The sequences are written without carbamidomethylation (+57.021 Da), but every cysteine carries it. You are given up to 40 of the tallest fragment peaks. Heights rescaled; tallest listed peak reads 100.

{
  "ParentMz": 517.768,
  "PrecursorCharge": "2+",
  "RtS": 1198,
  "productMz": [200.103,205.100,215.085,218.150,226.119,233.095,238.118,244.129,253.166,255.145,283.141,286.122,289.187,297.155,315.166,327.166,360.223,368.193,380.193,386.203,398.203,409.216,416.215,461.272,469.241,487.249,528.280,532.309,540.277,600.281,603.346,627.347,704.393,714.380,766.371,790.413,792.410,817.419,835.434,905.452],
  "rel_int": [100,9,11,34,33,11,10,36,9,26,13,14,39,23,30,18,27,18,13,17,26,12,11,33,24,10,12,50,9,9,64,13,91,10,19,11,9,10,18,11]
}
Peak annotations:
- 218.150: y2
- 289.187: y3
- 360.223: y4
- 461.272: y5
- 532.309: y6
- 603.346: y7
- 704.393: y8
- 835.434: y9
- 200.103: b3
- 817.419: y9-H2O
- 409.216: y9-H2O++
- 205.100: internal MT-CO
- 215.085: internal MT-H2O
- 226.119: internal TAA-H2O
- 233.095: internal MT
- 244.129: internal TAA
- 315.166: internal AATA
Assignment: AGAMTAATAAAK, probability 99%
Modified residues: none
Calculated mass: 1033.5226 Da
Share of listed intensity explained: 64%
Bond coverage: 8 of 11
Protein match: Regulatory subunit of protein kinase a-like protein (LMXM_33_2820, E9B573)
Protein positions: 127-138
Precursor neutral mass: 1033.521 Da
Further peaks fit a co-eluting peptide: LREEVYAR, 2+, precursor 518.28. Ions: b4 528.280, b5 627.347, y6 766.371, b6 790.413

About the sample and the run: Derived from Leishmania mexicana MHOM/GT/2001/U1103. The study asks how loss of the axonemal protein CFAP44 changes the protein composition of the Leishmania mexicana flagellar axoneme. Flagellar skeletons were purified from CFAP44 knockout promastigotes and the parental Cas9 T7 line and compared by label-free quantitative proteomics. The peptides come from proteins digested with trypsin. Tandem mass spectra were obtained on Q Exactive by means of HCD fragmentation.